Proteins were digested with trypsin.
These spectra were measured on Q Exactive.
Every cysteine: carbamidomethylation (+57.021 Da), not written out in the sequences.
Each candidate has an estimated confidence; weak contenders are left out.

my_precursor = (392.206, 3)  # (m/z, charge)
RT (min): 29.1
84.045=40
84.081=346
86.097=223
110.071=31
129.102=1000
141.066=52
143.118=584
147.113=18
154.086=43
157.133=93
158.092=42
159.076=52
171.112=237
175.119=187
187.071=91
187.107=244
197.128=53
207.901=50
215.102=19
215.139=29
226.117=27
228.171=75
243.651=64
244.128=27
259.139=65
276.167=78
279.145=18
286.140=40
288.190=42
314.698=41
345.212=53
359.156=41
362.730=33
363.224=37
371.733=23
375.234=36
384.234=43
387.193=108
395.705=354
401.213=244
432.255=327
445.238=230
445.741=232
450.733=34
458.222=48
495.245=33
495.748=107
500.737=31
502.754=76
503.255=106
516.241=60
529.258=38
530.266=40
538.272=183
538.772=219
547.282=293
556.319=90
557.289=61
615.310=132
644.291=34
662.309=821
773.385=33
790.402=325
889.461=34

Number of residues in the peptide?
Its length is 11 residues.

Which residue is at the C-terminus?
Arginine, symbol R.

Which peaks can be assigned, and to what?
- imm. K-NH3, 84.081
- a2, 143.118
- y1-NH3, 158.092
- internal AD-CO, 159.076
- b2, 171.112
- y1, 175.119
- internal AD, 187.071
- internal DV-CO, 187.107
- internal DV, 215.102
- internal VK, 228.171
- internal KD, 244.128
- y2-NH3, 259.139
- y2, 276.167
- b3, 286.140
- internal KDD, 359.156
- y3, 375.234
- y7-NH3++, 387.193
- y7++, 395.705
- y4, 432.255
- y8++, 445.238
- y8++ 13C, 445.741
- internal DVKD, 458.222
- y9++, 502.754
- y10++, 538.272
- y10++ 13C, 538.772
- y5, 547.282
- y6-H2O, 644.291
- y6, 662.309
- y7-NH3, 773.385
- y7, 790.402

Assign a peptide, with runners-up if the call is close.
#1 VADVKDDGVTR: confident, 99%